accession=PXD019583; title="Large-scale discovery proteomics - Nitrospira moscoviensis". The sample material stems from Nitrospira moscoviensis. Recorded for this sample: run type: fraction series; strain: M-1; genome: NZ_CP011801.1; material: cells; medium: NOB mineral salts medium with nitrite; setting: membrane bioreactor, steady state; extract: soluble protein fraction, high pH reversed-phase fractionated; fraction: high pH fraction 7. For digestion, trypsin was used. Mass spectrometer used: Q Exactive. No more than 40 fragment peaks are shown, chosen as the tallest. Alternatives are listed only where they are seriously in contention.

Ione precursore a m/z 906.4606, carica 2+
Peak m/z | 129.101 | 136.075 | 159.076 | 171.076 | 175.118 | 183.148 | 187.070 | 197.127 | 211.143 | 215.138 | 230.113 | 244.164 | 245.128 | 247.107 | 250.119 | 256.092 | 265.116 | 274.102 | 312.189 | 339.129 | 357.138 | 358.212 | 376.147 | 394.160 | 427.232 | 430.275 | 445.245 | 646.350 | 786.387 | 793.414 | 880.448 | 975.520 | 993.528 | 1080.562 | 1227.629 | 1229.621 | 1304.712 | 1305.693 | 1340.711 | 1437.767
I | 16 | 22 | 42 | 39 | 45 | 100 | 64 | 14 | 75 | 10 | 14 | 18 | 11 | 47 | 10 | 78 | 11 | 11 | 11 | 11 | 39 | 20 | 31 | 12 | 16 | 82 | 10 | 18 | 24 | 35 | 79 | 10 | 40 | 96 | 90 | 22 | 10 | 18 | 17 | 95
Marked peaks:
- int(PL-CO), 183.148
- y10, 1080.562
- y13, 1437.767
- y11, 1227.629
- y4, 430.275
- y8, 880.448
- b3-H2O, 256.092
- int(PL), 211.143
- b2, 187.070
- y1, 175.118
- a2, 159.076
- y9, 993.528
- b4-H2O, 357.138
- y7, 793.414
- int(PLF), 358.212
- y6, 646.350
- y12, 1340.711
- b3, 274.102
- int(TPL), 312.189
- int(PLFS), 445.245
- y9-H2O, 975.520
Leading candidate: DASTPLFSLSFTDAALR (confidence 99%)
Modifications: none
Calculated mass: 1810.9101 Da
Cleavages seen: 12 of 16
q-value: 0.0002
Precursor neutral mass: 1810.907 Da